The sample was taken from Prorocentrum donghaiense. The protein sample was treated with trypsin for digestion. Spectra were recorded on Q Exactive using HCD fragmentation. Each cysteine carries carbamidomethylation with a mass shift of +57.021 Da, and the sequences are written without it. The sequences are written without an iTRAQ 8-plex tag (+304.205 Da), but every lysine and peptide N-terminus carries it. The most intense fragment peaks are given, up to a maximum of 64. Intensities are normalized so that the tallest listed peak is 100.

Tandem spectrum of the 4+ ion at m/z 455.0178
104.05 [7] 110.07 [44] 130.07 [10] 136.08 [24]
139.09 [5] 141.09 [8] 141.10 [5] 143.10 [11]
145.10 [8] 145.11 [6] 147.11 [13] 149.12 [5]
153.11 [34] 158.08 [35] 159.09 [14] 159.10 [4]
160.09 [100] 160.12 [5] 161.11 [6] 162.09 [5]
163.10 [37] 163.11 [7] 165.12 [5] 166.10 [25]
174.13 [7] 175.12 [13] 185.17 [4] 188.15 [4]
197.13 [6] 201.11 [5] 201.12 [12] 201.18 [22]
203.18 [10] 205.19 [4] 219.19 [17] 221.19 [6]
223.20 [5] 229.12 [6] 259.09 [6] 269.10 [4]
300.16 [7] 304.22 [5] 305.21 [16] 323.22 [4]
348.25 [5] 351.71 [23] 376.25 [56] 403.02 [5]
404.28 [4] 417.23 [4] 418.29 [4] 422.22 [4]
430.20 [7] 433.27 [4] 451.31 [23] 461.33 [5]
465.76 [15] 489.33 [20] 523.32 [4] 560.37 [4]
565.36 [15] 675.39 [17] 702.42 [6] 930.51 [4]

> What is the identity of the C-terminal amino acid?
Lysine, symbol K.

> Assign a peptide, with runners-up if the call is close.
ALADLVPMHNK
Posterior probability: 99%

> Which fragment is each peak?
104.05 = M immonium; 110.07 = H immonium; 300.16 = internal LAD; 305.21 = cleaved tag; 348.25 = a(1); 351.71 = y(3)²⁺; 376.25 = b(1); 417.23 = y(4)²⁺; 451.31 = y(1); 461.33 = a(2); 465.76 = y(5)²⁺; 489.33 = b(2); 560.37 = b(3); 565.36 = y(2); 675.39 = b(4); 702.42 = y(3); 930.51 = y(5)